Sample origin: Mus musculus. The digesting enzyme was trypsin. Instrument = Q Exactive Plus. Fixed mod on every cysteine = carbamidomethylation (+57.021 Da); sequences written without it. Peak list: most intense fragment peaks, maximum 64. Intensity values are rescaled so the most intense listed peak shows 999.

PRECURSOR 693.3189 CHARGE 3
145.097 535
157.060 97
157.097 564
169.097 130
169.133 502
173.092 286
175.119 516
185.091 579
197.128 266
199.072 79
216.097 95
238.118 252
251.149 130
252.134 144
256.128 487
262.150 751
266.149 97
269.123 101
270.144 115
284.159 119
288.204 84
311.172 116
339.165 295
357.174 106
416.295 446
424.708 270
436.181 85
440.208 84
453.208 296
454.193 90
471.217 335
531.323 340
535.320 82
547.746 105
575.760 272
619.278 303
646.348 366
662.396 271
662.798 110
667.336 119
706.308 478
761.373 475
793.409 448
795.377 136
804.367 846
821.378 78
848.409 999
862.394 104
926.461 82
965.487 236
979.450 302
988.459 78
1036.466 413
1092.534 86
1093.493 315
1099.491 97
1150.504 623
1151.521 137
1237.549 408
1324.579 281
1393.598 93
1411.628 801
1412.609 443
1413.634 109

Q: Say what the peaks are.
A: 175.119 -> y1 +R | 288.204 -> y2 +I | 416.295 -> y3 +K | 531.323 -> y4 +D | 646.348 -> y5 +D | 761.373 -> y6 +D | 848.409 -> y7 +S | 424.708 -> y7^2 | 979.450 -> y8 +M | 1036.466 -> y9 +G | 1093.493 -> y10 +G | 1150.504 -> y11 +G | 575.760 -> y11^2 | 1237.549 -> y12 +S | 619.278 -> y12^2 | 1324.579 -> y13 +S | 662.798 -> y13^2 | 1411.628 -> y14 +S | 706.308 -> y14^2 | 804.367 -> y16^2 +PV | 185.091 -> b2 +SP | 256.128 -> b3 +A | 357.174 -> b4 +T | 471.217 -> b5 +N | 667.336 -> b7 +PV | 1099.491 -> b13 | 1393.598 -> y14-H2O | 238.118 -> b3-H2O | 339.165 -> b4-H2O | 453.208 -> b5-H2O | 454.193 -> b5-NH3 | 157.097 -> a2 | 145.097 -> internal AT-CO | 169.097 -> internal PA | 169.133 -> internal PV-CO | 173.092 -> internal AT | 197.128 -> internal PV | 216.097 -> internal TN | 252.134 -> internal PAT-H2O | 266.149 -> internal PVS-H2O | 270.144 -> internal PAT | 284.159 -> internal PVS | 311.172 -> internal NPV

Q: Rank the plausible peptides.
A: {"SPATNPVSSSGGGMSDDDKIR": "very high"}

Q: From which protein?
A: Conserved oligomeric Golgi complex subunit 2 (Cog2, Q921L5), residues 665 to 685.

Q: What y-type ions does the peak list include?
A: y1, y2, y3, y4, y5, y6, y7, y8, y9, y10, y11, y12, y13, y14 and y16.

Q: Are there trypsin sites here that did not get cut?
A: Yes, 1: after K19.